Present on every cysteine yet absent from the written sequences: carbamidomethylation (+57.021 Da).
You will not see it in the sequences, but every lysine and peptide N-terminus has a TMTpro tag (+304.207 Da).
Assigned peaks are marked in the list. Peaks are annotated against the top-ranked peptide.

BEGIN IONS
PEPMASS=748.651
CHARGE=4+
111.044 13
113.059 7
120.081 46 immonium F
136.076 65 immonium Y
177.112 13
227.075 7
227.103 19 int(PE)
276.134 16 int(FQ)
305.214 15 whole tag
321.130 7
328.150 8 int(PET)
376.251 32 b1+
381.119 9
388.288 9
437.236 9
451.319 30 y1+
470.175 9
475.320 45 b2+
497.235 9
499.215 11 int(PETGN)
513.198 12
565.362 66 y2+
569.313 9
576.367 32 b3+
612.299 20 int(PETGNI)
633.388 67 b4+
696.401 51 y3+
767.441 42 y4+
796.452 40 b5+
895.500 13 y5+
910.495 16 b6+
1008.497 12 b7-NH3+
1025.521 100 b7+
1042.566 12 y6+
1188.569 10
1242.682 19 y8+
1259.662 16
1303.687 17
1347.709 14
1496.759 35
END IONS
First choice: AVTGYNDPETGNIISLFQAMNK (confidence 99%)
Cleavages seen: 14 of 21
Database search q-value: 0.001
Protein's organism: Rattus norvegicus
Order not shown by the fragments: P8-I14, S15-L16

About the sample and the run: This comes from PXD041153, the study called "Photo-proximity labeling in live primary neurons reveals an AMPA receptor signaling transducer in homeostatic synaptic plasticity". This sample is of Rattus norvegicus origin. Sample details: material: primary neurons. Protein cleavage by trypsin. Spectra from Orbitrap Exploris 480. Where isotope peaks gave a fragment's charge, it was converted to its singly charged m/z.